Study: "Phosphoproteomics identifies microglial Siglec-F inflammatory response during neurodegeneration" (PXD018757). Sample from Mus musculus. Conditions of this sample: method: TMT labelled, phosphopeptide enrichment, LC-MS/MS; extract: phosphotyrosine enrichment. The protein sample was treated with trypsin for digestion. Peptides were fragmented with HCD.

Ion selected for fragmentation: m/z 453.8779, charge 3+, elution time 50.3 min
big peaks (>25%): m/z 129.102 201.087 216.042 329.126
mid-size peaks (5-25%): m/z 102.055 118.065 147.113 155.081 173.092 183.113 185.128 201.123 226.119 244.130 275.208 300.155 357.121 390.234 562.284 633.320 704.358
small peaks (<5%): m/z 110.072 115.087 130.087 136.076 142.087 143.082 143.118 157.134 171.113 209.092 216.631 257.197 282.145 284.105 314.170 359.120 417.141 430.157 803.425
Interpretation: Y[+79.9663]LAEVAAGDDKK (prob. 0.99)
PTMs: phosphorylation on Y1 | Share of listed intensity explained: 87% | Residues the ladder does not order: Y1-L2, A3-E4, G8-D9
Annotation:
| m/z | ion |
|---|---|
| 147.113 | y1 +K |
| 275.208 | y2 +K |
| 390.234 | y3 +D |
| 562.284 | y5 +GD |
| 633.320 | y6 +A |
| 704.358 | y7 +A |
| 803.425 | y8 +V |
| 357.121 | b2 +Y[+79.9663]L |
| 129.102 | y1-H2O |
| 130.087 | y1-NH3 |
| 257.197 | y2-H2O |
| 244.130 | y4-H2O 2+ |
| 216.042 | a1 |
| 329.126 | a2 |
| 115.087 | int(AA-CO) |
| 143.082 | int(AA) |
| 143.118 | int(VA-CO) |
| 157.134 | int(LA-CO) |
| 171.113 | int(VA) |
| 173.092 | int(AE-CO) |
| 185.128 | int(LA) |
| 201.087 | int(AE) |
| 282.145 | int(AEV-H2O) |
| 300.155 | int(AEV) |
| 314.170 | int(LAE) |
| 359.120 | int(AGDD) |
| 102.055 | immonium E |
| 136.076 | immonium Y |